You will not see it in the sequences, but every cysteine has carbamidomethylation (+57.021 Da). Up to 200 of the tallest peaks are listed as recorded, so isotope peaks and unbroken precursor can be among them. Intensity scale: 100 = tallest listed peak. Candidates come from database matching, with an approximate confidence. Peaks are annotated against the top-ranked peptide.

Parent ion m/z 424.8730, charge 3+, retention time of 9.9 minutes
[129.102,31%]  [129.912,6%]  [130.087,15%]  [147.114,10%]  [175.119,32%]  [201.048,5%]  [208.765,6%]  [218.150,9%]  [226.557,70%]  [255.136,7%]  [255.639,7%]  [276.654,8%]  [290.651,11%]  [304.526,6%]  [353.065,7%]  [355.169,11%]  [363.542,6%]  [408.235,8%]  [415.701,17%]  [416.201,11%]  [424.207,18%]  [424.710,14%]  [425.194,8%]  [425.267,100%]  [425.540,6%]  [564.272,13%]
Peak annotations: [(175.119, "y1"), (564.272, "y5"), (255.136, "b4 2+"), (290.651, "b5 2+"), (355.169, "b6 2+")]
Possible identities:
1. HRNTAESTNSR [0.90]
Modified residues: none; Molecular formula: C48H81N21O20; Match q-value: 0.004

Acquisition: Species: Fomitopsis pinicola. Protein digestion was performed with trypsin. The measurements were made on Orbitrap Exploris 480.